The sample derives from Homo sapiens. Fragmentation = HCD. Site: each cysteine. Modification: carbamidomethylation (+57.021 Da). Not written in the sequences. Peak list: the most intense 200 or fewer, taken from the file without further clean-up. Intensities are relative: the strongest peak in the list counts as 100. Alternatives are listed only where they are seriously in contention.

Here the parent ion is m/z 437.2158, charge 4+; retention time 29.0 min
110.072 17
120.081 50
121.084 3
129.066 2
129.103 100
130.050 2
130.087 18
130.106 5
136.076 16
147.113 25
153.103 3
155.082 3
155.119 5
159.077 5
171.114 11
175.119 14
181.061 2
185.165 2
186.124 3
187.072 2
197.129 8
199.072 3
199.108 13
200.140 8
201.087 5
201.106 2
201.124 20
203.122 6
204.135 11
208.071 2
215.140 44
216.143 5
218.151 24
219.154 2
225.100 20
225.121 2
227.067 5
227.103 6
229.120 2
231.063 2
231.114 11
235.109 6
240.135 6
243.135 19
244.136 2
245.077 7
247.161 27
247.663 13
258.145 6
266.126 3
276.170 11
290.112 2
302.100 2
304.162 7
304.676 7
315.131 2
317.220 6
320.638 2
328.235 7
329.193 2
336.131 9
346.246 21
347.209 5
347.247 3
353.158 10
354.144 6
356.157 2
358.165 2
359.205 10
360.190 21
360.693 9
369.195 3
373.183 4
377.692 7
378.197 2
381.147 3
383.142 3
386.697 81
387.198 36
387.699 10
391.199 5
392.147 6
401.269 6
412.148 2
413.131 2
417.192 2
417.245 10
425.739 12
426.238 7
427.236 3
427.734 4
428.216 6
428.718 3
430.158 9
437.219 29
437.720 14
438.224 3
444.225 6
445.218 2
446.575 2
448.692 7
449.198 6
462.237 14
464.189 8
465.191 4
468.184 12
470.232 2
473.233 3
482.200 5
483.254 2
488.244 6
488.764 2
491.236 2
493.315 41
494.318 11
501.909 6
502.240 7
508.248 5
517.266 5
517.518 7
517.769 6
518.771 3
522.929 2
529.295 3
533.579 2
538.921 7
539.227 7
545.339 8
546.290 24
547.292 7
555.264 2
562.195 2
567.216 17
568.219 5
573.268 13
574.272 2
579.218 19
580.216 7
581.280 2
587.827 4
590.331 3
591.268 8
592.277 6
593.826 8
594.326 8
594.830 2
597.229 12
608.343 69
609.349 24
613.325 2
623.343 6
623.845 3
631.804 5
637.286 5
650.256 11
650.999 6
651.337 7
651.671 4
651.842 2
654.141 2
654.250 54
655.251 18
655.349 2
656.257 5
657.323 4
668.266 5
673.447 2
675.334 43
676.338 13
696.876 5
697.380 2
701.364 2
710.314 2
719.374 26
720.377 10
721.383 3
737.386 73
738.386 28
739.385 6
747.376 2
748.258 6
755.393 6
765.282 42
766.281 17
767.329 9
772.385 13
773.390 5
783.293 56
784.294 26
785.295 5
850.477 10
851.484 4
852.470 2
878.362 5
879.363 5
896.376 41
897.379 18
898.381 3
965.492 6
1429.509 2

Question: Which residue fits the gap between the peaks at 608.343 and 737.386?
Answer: The gap is 129.043, which matches glutamate (E), residue mass 129.043.

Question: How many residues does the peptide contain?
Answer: The peptide is 15 residues long.

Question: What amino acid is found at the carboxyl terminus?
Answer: The residue is lysine (K).

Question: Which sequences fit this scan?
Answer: LESHQDADIEDFKAK
Conf.: 99%

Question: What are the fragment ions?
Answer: Imm-H at 110.072, Imm-F at 120.081, Imm-F isotope at 121.084, y1-H2O+ at 129.103, y1-NH3+ at 130.087, y1-H2O+ isotope at 130.106, y1+ at 147.113, y2-H2O+ at 200.140, y2-NH3+ at 201.124, a2+ at 215.140, a2+ isotope at 216.143, y2+ at 218.151, y2+ isotope at 219.154, b2+ at 243.135, b2+ isotope at 244.136, y4++ at 247.161, y4++ isotope at 247.663, internal DAD at 302.100, y5++ at 304.676, internal QDA at 315.131, y3-H2O+ at 328.235, internal ESH-H2O at 336.131, y3+ at 346.246, internal FKA at 347.209, y3+ isotope at 347.247, internal SHQ at 353.158, internal ESH at 354.144, internal DIE at 358.165, y6-H2O++ at 360.190, y6-H2O++ isotope at 360.693, y6++ at 369.195, internal DFK at 391.199, internal EDF at 392.147, y7++ at 425.739, y7++ isotope at 426.238, internal QDAD at 430.158, b8++ at 448.692, b8++ isotope at 449.198, internal DFKA at 462.237, internal SHQD at 468.184, internal ESHQ at 482.200, y8++ at 483.254, y4+ at 493.315, y4+ isotope at 494.318, y13+++ at 501.909, y13+++ isotope at 502.240, y5-H2O+ at 590.331, y5+ at 608.343, y5+ isotope at 609.349, y11-NH3++ at 631.804, b6+ at 710.314, y6-H2O+ at 719.374, y6-H2O+ isotope at 720.377, y6-H2O+ 2nd isotope at 721.383, y6+ at 737.386, y6+ isotope at 738.386, y6+ 2nd isotope at 739.385, y7+ at 850.477, y7+ isotope at 851.484, b8-H2O+ at 878.362, b8-H2O+ isotope at 879.363, b8+ at 896.376, b8+ isotope at 897.379, b8+ 2nd isotope at 898.381, y8+ at 965.492

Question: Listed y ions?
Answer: y1, y2, y3, y4, y5, y6, y7, y8 and y13.

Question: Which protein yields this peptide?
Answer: Endoplasmic reticulum chaperone BiP (HSPA5, P11021), residues 605 to 619.